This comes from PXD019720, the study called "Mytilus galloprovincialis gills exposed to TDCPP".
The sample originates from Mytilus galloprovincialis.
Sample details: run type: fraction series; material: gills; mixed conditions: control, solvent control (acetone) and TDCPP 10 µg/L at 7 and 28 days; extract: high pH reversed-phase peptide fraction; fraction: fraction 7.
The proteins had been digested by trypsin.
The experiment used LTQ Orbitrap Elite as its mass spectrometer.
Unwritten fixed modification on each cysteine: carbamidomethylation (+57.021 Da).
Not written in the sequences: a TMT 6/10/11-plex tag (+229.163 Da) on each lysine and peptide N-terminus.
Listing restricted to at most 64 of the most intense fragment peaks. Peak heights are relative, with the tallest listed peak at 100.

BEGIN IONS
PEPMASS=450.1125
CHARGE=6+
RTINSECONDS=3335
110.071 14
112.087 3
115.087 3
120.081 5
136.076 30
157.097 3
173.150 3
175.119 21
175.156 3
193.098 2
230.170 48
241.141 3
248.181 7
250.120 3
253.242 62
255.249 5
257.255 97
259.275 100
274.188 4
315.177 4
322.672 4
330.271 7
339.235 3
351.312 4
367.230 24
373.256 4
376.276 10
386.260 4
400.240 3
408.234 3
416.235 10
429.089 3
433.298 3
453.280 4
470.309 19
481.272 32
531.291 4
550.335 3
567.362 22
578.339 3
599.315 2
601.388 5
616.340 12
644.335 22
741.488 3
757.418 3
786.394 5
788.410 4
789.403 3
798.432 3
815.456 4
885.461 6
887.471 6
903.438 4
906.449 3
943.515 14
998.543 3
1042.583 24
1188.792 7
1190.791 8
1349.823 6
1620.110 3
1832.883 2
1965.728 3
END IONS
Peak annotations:
m/z 112.087: immonium R-NH3
m/z 175.119: y1
m/z 230.170: whole tag
m/z 274.188: y2
m/z 373.256: y3
m/z 416.235: b2
m/z 453.280: y4-NH3
m/z 470.309: y4
m/z 550.335: y5-NH3
m/z 567.362: y5
Proposed sequence: ADGKDDKPTKRPPVVR
Estimated confidence: high
Modifications: only the fixed ones
Chemical formula: C108[13C]16H211N29[15N]4O32
Mass error: -0.1 ppm
Intensity explained: 19%
Cleavages seen: 6 of 15
Protein match: 60S ribosomal protein L7a (MGAL_10B087486, A0A8B6FKT0)
Residues: 122-137